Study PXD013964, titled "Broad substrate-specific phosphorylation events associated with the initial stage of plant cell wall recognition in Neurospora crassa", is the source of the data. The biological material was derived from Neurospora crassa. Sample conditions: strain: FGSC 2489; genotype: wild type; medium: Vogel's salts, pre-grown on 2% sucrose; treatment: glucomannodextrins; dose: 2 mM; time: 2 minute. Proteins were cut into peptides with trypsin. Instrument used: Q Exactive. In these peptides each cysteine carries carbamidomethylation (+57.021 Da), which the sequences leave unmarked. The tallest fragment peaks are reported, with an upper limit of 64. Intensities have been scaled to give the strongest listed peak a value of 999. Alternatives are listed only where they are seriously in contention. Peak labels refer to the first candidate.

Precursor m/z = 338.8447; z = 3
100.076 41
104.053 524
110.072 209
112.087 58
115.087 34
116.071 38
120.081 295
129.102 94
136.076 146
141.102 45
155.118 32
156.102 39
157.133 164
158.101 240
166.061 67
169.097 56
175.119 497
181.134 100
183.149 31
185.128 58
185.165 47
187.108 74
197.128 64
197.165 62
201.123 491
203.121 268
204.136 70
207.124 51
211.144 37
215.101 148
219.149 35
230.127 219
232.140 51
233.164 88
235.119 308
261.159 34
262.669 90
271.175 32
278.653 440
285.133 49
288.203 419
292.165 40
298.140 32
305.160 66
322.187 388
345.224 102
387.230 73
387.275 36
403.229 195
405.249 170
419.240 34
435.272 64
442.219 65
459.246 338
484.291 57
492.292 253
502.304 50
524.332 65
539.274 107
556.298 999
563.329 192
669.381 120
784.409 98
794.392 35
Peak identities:
104.053 Imm-M
110.072 Imm-H
112.087 Imm-R-NH3
120.081 Imm-F
175.119 y1
183.149 int(IP-CO)
187.108 int(VD-CO)
203.121 a2
207.124 int(PH-CO)
211.144 int(IP)
215.101 int(VD)
230.127 y3^2+
235.119 int(PH)
278.653 y4^2+
285.133 int(HF)
305.160 y2-NH3
322.187 y2
442.219 y3-NH3
459.246 y3
539.274 y4-NH3
556.298 y4
669.381 y5
784.409 y6
Interpretation: MVDIPHFR
P(correct): 99%
Alternative assignments: none in contention
Modifications: none
Theoretical neutral mass: 1013.5117 Da
Precursor error: +0.6 ppm
Intensity explained: 57%
Backbone bonds with an ion: 6 of 7
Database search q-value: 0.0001
Protein: Zinc finger protein zpr1 (NCU08507, Q7SC94)
Position in protein: 260-267
Protein's organism: Neurospora crassa